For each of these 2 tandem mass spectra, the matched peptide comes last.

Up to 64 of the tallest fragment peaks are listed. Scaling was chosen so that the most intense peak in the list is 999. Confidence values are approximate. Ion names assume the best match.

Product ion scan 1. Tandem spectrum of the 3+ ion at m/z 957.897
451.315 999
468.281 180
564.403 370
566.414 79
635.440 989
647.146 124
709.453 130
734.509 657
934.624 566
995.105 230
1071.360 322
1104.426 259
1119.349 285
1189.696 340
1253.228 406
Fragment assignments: y1 +K(+304.21) at 451.315, y2 +I at 564.403, y3 +A at 635.440, y4 +V at 734.509, y6 +SL at 934.624, b1 +(+304.21)-Y at 468.281, b7 at 1189.696
Best candidate: (+304.21)-YPLRNLQPASEYTVSLVAIK(+304.21) at M+1
Probability: 90%
Not ruled out: none close
Modified residues: a TMTpro tag on the N-terminus and a TMTpro tag on K20; Molecular formula: C120[13C]14H218N28[15N]4O36; Share of listed intensity explained: 69%; Source protein: Fibronectin (FN1, P02751); Location: 1051-1070; Organism: Homo sapiens

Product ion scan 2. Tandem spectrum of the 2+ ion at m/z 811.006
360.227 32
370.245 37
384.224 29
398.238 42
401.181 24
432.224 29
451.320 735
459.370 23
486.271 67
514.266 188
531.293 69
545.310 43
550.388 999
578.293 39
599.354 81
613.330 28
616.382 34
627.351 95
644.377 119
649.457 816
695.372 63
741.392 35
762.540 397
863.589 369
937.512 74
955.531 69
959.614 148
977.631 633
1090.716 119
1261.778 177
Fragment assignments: y1 +K(+304.21) at 451.320, y2 +V at 550.388, y3 +V at 649.457, y4 +L at 762.540, y5 +T at 863.589, y6 +N at 977.631, y7 +L at 1090.716, y9 +GN at 1261.778, b3 +VFI at 360.227, b5 +GN at 531.293, b6 +L at 644.377, y6-H2O at 959.614, b5-NH3 at 514.266, b6-NH3 at 627.351, b7-NH3 at 741.392, b9-NH3 at 955.531, a6 at 616.382, int. IGNL at 398.238, int. FIGN at 432.224
Best candidate: VFIGNLNTLVVK(+304.21)
Probability: 99%
Not ruled out: none close
Modified residues: a TMTpro tag on K12; Molecular formula: C70[13C]7H130N16[15N]2O19; Share of listed intensity explained: 91%; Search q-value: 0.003

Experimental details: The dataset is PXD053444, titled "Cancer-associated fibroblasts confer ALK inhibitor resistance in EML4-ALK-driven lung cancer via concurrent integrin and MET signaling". Derived from Homo sapiens. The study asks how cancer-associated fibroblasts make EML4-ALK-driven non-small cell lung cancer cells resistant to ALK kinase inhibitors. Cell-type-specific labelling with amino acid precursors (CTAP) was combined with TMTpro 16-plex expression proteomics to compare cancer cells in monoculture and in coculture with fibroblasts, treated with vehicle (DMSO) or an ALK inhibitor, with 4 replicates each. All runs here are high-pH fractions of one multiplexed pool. The enzyme used for digestion was trypsin. The mass spectrometer used for acquisition was Q Exactive.